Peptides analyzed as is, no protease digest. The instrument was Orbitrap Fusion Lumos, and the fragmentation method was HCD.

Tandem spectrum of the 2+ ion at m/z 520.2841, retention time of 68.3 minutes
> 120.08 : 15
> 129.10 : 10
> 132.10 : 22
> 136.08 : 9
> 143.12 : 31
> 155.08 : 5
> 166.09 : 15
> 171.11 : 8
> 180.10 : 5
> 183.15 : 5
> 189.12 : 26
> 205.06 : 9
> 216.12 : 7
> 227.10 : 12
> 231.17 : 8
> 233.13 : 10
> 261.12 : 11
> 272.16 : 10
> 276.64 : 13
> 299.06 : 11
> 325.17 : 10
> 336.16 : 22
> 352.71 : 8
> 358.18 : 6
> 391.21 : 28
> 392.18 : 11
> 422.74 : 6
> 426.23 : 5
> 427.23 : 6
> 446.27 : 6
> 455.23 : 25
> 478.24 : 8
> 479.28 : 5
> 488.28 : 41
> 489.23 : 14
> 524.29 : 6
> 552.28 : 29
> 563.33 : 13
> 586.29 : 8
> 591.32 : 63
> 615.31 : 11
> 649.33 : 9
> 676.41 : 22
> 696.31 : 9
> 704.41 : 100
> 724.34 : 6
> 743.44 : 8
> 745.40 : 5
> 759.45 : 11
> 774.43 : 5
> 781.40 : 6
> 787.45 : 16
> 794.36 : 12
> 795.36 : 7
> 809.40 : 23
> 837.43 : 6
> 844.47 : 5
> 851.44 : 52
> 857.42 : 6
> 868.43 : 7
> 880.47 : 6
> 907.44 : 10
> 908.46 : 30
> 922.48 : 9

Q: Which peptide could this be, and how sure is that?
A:
- RYASILM[+15.9949]GI - 0.99

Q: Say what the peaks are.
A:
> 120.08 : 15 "?"
> 129.10 : 10 "?"
> 132.10 : 22 "y1"
> 136.08 : 9 "Imm-Y"
> 143.12 : 31 "?"
> 155.08 : 5 "?"
> 166.09 : 15 "?"
> 171.11 : 8 "y2-H2O"
> 180.10 : 5 "?"
> 183.15 : 5 "?"
> 189.12 : 26 "y2"
> 205.06 : 9 "?"
> 216.12 : 7 "?"
> 227.10 : 12 "?"
> 231.17 : 8 "?"
> 233.13 : 10 "?"
> 261.12 : 11 "?"
> 272.16 : 10 "y3-CH4SO"
> 276.64 : 13 "?"
> 299.06 : 11 "?"
> 325.17 : 10 "?"
> 336.16 : 22 "y3"
> 352.71 : 8 "b6^2"
> 358.18 : 6 "?"
> 391.21 : 28 "b3"
> 392.18 : 11 "?"
> 422.74 : 6 "?"
> 426.23 : 5 "b7^2"
> 427.23 : 6 "?"
> 446.27 : 6 "?"
> 455.23 : 25 "?"
> 478.24 : 8 "b4"
> 479.28 : 5 "?"
> 488.28 : 41 "precursor-CH4SO^2"
> 489.23 : 14 "?"
> 524.29 : 6 "?"
> 552.28 : 29 "?"
> 563.33 : 13 "a5"
> 586.29 : 8 "?"
> 591.32 : 63 "b5"
> 615.31 : 11 "?"
> 649.33 : 9 "?"
> 676.41 : 22 "a6"
> 696.31 : 9 "?"
> 704.41 : 100 "b6"
> 724.34 : 6 "?"
> 743.44 : 8 "?"
> 745.40 : 5 "?"
> 759.45 : 11 "?"
> 774.43 : 5 "?"
> 781.40 : 6 "?"
> 787.45 : 16 "b7-CH4SO"
> 794.36 : 12 "?"
> 795.36 : 7 "?"
> 809.40 : 23 "?"
> 837.43 : 6 "?"
> 844.47 : 5 "b8-CH4SO"
> 851.44 : 52 "b7"
> 857.42 : 6 "?"
> 868.43 : 7 "?"
> 880.47 : 6 "a8"
> 907.44 : 10 "?"
> 908.46 : 30 "b8"
> 922.48 : 9 "?"
Further peaks fit a co-eluting peptide: PYPPPPPEF (2+), giving y1 166.09, b2 261.12, b3 358.18, y3 392.18, b4 455.23, y4 489.23, b5 552.28, y5 586.29, b6 649.33